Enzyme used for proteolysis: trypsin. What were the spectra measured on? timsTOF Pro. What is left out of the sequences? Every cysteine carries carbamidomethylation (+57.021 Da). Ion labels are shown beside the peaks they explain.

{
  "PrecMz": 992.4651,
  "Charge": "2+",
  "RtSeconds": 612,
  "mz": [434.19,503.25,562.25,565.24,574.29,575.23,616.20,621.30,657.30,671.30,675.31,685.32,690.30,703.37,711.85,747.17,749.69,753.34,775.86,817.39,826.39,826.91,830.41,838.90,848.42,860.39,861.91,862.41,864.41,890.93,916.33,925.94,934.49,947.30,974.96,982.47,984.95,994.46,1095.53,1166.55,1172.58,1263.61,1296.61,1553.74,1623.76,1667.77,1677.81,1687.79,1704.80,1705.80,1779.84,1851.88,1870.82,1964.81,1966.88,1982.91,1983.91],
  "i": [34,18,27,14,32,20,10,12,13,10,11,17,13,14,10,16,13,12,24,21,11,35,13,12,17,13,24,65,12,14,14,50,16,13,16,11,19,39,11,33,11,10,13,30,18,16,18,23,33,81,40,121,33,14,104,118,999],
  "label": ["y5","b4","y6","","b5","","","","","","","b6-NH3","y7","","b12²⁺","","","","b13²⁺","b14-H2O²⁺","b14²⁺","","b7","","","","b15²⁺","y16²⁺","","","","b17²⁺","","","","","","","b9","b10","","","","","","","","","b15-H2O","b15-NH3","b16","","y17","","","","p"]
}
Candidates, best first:
  LM[Oxidation]EIAQQQHAQQQTAGAD	0.90
Explained intensity: 65% | Cleavages seen: 14 of 17 | Measured neutral mass: 1982.916 Da